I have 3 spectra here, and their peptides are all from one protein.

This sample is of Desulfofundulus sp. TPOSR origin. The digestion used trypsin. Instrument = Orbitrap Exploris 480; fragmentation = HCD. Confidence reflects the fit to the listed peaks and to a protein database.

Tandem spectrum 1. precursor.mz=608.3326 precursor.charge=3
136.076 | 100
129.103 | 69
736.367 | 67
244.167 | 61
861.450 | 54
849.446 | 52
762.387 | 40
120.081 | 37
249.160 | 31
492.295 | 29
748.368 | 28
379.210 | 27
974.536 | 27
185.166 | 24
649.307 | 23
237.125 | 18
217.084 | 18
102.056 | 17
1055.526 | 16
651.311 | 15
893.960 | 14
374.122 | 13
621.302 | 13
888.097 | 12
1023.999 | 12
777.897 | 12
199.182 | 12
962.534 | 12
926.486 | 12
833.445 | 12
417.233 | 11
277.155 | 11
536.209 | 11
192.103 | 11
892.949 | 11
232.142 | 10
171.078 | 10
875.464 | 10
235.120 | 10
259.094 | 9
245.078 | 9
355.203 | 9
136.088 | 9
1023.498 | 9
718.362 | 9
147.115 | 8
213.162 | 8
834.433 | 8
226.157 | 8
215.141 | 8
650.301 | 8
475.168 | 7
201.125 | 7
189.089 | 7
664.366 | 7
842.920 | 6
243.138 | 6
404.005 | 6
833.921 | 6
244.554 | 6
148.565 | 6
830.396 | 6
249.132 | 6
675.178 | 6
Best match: VIPHEDGILLEDIFGR - 99%
Annotation:
136.076 | 100 [unassigned]
129.103 | 69 [unassigned]
736.367 | 67 [y6]
244.167 | 61 [unassigned]
861.450 | 54 [b8]
849.446 | 52 [y7]
762.387 | 40 [unassigned]
120.081 | 37 [imm F]
249.160 | 31 [unassigned]
492.295 | 29 [y4]
748.368 | 28 [b7]
379.210 | 27 [y3]
974.536 | 27 [b9]
185.166 | 24 [a2]
649.307 | 23 [unassigned]
237.125 | 18 [unassigned]
217.084 | 18 [unassigned]
102.056 | 17 [imm E]
1055.526 | 16 [unassigned]
651.311 | 15 [unassigned]
893.960 | 14 [unassigned]
374.122 | 13 [unassigned]
621.302 | 13 [unassigned]
888.097 | 12 [unassigned]
1023.999 | 12 [unassigned]
777.897 | 12 [unassigned]
199.182 | 12 [unassigned]
962.534 | 12 [y8]
926.486 | 12 [unassigned]
833.445 | 12 [unassigned]
417.233 | 11 [unassigned]
277.155 | 11 [unassigned]
536.209 | 11 [int. PHEDG]
192.103 | 11 [unassigned]
892.949 | 11 [unassigned]
232.142 | 10 [y2]
171.078 | 10 [unassigned]
875.464 | 10 [unassigned]
235.120 | 10 [unassigned]
259.094 | 9 [unassigned]
245.078 | 9 [unassigned]
355.203 | 9 [unassigned]
136.088 | 9 [unassigned]
1023.498 | 9 [unassigned]
718.362 | 9 [y6-H2O]
147.115 | 8 [unassigned]
213.162 | 8 [b2]
834.433 | 8 [unassigned]
226.157 | 8 [unassigned]
215.141 | 8 [unassigned]
650.301 | 8 [unassigned]
475.168 | 7 [unassigned]
201.125 | 7 [unassigned]
189.089 | 7 [unassigned]
664.366 | 7 [unassigned]
842.920 | 6 [unassigned]
243.138 | 6 [unassigned]
404.005 | 6 [unassigned]
833.921 | 6 [unassigned]
244.554 | 6 [unassigned]
148.565 | 6 [unassigned]
830.396 | 6 [unassigned]
249.132 | 6 [unassigned]
675.178 | 6 [unassigned]

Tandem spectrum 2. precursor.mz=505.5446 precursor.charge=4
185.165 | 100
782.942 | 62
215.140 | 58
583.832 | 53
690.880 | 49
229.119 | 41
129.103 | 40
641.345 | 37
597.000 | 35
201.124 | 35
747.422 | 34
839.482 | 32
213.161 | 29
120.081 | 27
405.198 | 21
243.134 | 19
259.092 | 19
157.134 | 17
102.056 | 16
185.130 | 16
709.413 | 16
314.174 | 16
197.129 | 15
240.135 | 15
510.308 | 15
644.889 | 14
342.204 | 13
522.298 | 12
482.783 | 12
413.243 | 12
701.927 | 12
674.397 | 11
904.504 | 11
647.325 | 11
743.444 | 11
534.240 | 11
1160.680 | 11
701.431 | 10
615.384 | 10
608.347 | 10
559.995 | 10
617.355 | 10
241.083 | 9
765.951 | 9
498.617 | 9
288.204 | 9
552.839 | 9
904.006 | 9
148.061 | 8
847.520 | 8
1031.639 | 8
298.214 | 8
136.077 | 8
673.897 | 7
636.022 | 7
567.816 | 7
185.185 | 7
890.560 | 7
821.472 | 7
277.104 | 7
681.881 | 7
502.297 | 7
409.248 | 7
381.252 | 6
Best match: IVELALVDHRIILEKEE - 99%
Annotation:
185.165 | 100 [a2]
782.942 | 62 [y13^2]
215.140 | 58 [int. EL-CO]
583.832 | 53 [y9^2]
690.880 | 49 [y11^2]
229.119 | 41 [int. VE]
129.103 | 40 [unassigned]
641.345 | 37 [y10^2]
597.000 | 35 [unassigned]
201.124 | 35 [int. VE-CO]
747.422 | 34 [y12^2]
839.482 | 32 [y14^2]
213.161 | 29 [b2]
120.081 | 27 [unassigned]
405.198 | 21 [y3]
243.134 | 19 [int. EL]
259.092 | 19 [y2-H2O]
157.134 | 17 [int. LA-CO]
102.056 | 16 [imm E]
185.130 | 16 [int. LA]
709.413 | 16 [unassigned]
314.174 | 16 [int. ELA]
197.129 | 15 [unassigned]
240.135 | 15 [unassigned]
510.308 | 15 [unassigned]
644.889 | 14 [unassigned]
342.204 | 13 [b3]
522.298 | 12 [y13^3]
482.783 | 12 [unassigned]
413.243 | 12 [int. VELA]
701.927 | 12 [unassigned]
674.397 | 11 [unassigned]
904.504 | 11 [y15^2 M+1]
647.325 | 11 [y5]
743.444 | 11 [unassigned]
534.240 | 11 [y4]
1160.680 | 11 [unassigned]
701.431 | 10 [unassigned]
615.384 | 10 [unassigned]
608.347 | 10 [unassigned]
559.995 | 10 [y14^3]
617.355 | 10 [unassigned]
241.083 | 9 [unassigned]
765.951 | 9 [unassigned]
498.617 | 9 [y12^3]
288.204 | 9 [unassigned]
552.839 | 9 [unassigned]
904.006 | 9 [y15^2]
148.061 | 8 [y1]
847.520 | 8 [unassigned]
1031.639 | 8 [unassigned]
298.214 | 8 [int. LAL]
136.077 | 8 [unassigned]
673.897 | 7 [unassigned]
636.022 | 7 [y16^3]
567.816 | 7 [unassigned]
185.185 | 7 [unassigned]
890.560 | 7 [unassigned]
821.472 | 7 [unassigned]
277.104 | 7 [y2]
681.881 | 7 [y11-H2O^2]
502.297 | 7 [unassigned]
409.248 | 7 [unassigned]
381.252 | 6 [unassigned]

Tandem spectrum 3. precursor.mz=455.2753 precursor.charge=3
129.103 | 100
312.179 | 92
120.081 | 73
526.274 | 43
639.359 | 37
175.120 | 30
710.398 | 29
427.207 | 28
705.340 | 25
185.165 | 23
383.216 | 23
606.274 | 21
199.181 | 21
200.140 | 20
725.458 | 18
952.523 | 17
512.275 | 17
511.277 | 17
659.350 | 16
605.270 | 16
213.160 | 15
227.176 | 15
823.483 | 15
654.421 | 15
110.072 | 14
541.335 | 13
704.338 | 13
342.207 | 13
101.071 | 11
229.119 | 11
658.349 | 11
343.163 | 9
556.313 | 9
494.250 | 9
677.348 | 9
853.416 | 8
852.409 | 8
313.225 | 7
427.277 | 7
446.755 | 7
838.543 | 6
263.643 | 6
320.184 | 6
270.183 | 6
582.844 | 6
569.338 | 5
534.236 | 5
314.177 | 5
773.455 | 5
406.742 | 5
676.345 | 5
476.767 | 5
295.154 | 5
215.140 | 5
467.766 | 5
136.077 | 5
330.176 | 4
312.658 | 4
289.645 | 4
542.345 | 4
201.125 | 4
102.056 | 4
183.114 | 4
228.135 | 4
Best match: AKIVELALVDHR - 99%
Annotation:
129.103 | 100 [unassigned]
312.179 | 92 [y2]
120.081 | 73 [unassigned]
526.274 | 43 [y4]
639.359 | 37 [y5]
175.120 | 30 [y1]
710.398 | 29 [y6]
427.207 | 28 [y3]
705.340 | 25 [unassigned]
185.165 | 23 [int. IV-CO]
383.216 | 23 [unassigned]
606.274 | 21 [unassigned]
199.181 | 21 [unassigned]
200.140 | 20 [b2]
725.458 | 18 [b7]
952.523 | 17 [y8]
512.275 | 17 [unassigned]
511.277 | 17 [unassigned]
659.350 | 16 [unassigned]
605.270 | 16 [unassigned]
213.160 | 15 [int. IV]
227.176 | 15 [unassigned]
823.483 | 15 [y7]
654.421 | 15 [b6]
110.072 | 14 [imm H]
541.335 | 13 [b5]
704.338 | 13 [unassigned]
342.207 | 13 [int. IVE]
101.071 | 11 [unassigned]
229.119 | 11 [int. VE]
658.349 | 11 [unassigned]
343.163 | 9 [unassigned]
556.313 | 9 [unassigned]
494.250 | 9 [unassigned]
677.348 | 9 [unassigned]
853.416 | 8 [unassigned]
852.409 | 8 [unassigned]
313.225 | 7 [b3]
427.277 | 7 [unassigned]
446.755 | 7 [unassigned]
838.543 | 6 [b8]
263.643 | 6 [y4^2]
320.184 | 6 [y5^2]
270.183 | 6 [unassigned]
582.844 | 6 [y10^2]
569.338 | 5 [unassigned]
534.236 | 5 [unassigned]
314.177 | 5 [unassigned]
773.455 | 5 [unassigned]
406.742 | 5 [unassigned]
676.345 | 5 [unassigned]
476.767 | 5 [y8^2]
295.154 | 5 [y2-NH3]
215.140 | 5 [unassigned]
467.766 | 5 [unassigned]
136.077 | 5 [unassigned]
330.176 | 4 [unassigned]
312.658 | 4 [unassigned]
289.645 | 4 [unassigned]
542.345 | 4 [unassigned]
201.125 | 4 [int. VE-CO]
102.056 | 4 [imm E]
183.114 | 4 [b2-NH3]
228.135 | 4 [unassigned]

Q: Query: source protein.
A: Predicted RNA-binding protein (SAMN02745219_00572, A0A1M6C2Q7, Desulfofundulus thermosubterraneus).

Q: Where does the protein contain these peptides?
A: VIPHEDGILLEDIFGR (24-39), AKIVELALVDHR (45-56), IVELALVDHRIILEKEE (47-63).

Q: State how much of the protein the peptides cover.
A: Out of 63 residues, 35; that is 56%.